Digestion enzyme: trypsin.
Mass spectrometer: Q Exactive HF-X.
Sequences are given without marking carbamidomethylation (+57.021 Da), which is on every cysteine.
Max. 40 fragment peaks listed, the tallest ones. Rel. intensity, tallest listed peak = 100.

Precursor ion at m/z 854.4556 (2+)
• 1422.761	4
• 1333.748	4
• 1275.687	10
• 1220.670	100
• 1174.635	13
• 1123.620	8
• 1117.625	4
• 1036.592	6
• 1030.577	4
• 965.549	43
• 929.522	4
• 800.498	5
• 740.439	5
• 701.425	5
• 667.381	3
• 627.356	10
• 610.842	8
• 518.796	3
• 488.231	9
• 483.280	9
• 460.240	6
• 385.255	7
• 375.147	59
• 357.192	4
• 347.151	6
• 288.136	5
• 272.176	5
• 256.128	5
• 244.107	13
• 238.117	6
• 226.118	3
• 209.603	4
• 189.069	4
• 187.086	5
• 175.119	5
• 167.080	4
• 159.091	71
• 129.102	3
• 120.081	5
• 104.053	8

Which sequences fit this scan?
MGWLPSAPQLGANPLR [firm, 99%]

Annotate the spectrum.
175.12 = y1, 385.26 = y3, 627.36 = y6, 740.44 = y7, 965.55 = y9, 483.28 = y9++, 1036.59 = y10, 518.80 = y10++, 1123.62 = y11, 1220.67 = y12, 610.84 = y12++, 1333.75 = y13, 667.38 = y13++, 189.07 = b2, 375.15 = b3, 488.23 = b4, 347.15 = a3, 460.24 = a4, 226.12 = int. PQ, 238.12 = int. PSA-H2O, 244.11 = int. GW, 256.13 = int. PSA, 357.19 = int. GWL, 104.05 = imm M, 159.09 = imm W

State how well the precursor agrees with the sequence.
With a calculated m/z of 854.4536, the error comes to +2.3 ppm.